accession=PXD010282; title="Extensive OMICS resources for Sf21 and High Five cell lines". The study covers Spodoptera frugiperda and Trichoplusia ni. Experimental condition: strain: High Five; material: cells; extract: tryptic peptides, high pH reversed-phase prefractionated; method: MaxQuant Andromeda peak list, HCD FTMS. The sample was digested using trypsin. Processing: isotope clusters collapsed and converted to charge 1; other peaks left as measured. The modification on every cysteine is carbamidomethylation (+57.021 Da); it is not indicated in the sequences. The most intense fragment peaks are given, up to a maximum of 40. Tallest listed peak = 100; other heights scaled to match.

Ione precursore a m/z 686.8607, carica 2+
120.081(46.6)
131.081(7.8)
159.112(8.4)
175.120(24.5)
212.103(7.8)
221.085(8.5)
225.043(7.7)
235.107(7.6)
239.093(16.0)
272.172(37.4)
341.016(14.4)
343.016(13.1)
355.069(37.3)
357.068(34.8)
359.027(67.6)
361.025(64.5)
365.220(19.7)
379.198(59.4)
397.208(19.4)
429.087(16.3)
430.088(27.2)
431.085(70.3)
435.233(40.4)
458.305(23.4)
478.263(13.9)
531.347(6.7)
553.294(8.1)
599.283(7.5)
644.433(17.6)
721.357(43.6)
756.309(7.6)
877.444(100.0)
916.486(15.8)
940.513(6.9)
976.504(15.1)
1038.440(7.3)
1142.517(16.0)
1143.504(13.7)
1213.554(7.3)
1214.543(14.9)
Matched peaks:
721.357  y7
877.444  y9
976.504  y10
397.208  b4
553.294  b6
379.198  b4-H2O
478.263  b5-H2O
First choice: (pyro)-QALTVGVGTVMDAK, probability 0.90
Modifications: cyclisation to pyroglutamate on the N-terminus
Theoretical neutral mass: 1371.7068 Da
Explained intensity: 26%
Bond coverage: 4 of 13
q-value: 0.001
Residues whose order the peaks leave open: Q1-T4, G8-K14